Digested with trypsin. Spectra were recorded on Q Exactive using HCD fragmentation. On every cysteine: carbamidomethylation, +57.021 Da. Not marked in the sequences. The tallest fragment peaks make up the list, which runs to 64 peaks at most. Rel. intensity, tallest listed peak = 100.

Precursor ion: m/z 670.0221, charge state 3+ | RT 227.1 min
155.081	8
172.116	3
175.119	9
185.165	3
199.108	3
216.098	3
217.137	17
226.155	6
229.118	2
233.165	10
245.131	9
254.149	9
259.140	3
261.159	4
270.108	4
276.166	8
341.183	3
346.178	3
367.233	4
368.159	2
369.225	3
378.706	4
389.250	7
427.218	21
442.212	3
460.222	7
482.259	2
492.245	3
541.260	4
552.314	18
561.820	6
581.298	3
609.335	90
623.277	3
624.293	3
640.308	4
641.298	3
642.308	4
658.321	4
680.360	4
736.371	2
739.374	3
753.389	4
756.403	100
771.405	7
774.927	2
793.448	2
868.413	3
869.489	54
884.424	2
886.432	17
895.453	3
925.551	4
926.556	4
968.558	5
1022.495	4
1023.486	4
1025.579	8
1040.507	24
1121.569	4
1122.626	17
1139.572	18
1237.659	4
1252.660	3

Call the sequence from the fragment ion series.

The precursor is at m/z 670.0221, its charge is 3+, and its neutral mass is 2007.044 Da.

y series (read from the C-terminus; start 19.018, water plus a proton):
y1 175.119: +156.101 = R
y2 276.166: +101.047 = T
y3 389.250: +113.084 = L/I
y4 552.314: +163.064 = Y
y5 609.335: +57.021 = G
y6 756.403: +147.068 = F
y7 869.489: +113.086 = L/I
y8 968.558: +99.069 = V
y9 1025.579: +57.021 = G
y10 1122.626: +97.047 = P
y11 1237.659: +115.033 = D
What is left from the last y ion to MH+: 770.39 = a stretch that the mass alone does not identify

b ladder, starting at 1.007 for a proton, read from the N-terminus:
b2 245.131: +244.124 = a gap that fits F + P, or L/I + M (order open)
b3 346.178: +101.047 = T
b4 460.222: +114.044 = N
b6 658.321: +198.099 = a gap that fits P + T (order open)
b7 771.405: +113.084 = L/I
b8 886.432: +115.027 = D
b10 1040.507: +154.075 = a gap that fits G + P (order open)
b11 1139.572: +99.065 = V
b12 1252.660: +113.088 = L/I

Putting the steps together: [gap 244.124]TN[gap 198.099]LDPGVLFGYLTR. This is not a full sequence. Any L could be I.

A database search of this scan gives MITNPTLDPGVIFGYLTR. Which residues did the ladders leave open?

244.124 Da is MI, whose residues add up to 244.125.
198.099 Da is PT, whose residues add up to 198.100.
Peptide mass: 2007.050 Da (calculated).

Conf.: 0.99
Fragment annotation: 155.081 -> internal-PG, 175.119 -> y1, 199.108 -> internal-PT, 216.098 -> internal-TN, 217.137 -> a2, 229.118 -> internal-LD, 233.165 -> internal-IF-CO, 245.131 -> b2, 254.149 -> internal-PGV, 259.140 -> y2-NH3, 261.159 -> internal-IF, 270.108 -> internal-DPG, 276.166 -> y2, 346.178 -> b3, 367.233 -> internal-PGVI, 368.159 -> internal-FGY, 378.706 -> y6++, 389.250 -> y3, 427.218 -> internal-PTLD, 442.212 -> b4-H2O, 460.222 -> b4, 552.314 -> y4, 561.820 -> y10++, 609.335 -> y5, 640.308 -> b6-H2O, 641.298 -> b6-NH3, 658.321 -> b6, 739.374 -> y6-NH3, 753.389 -> b7-H2O, 756.403 -> y6, 771.405 -> b7, 774.927 -> y14++, 869.489 -> y7, 886.432 -> b8, 968.558 -> y8, 1022.495 -> b10-H2O, 1023.486 -> b10-NH3, 1025.579 -> y9, 1040.507 -> b10, 1121.569 -> b11-H2O, 1122.626 -> y10, 1139.572 -> b11, 1237.659 -> y11, 1252.660 -> b12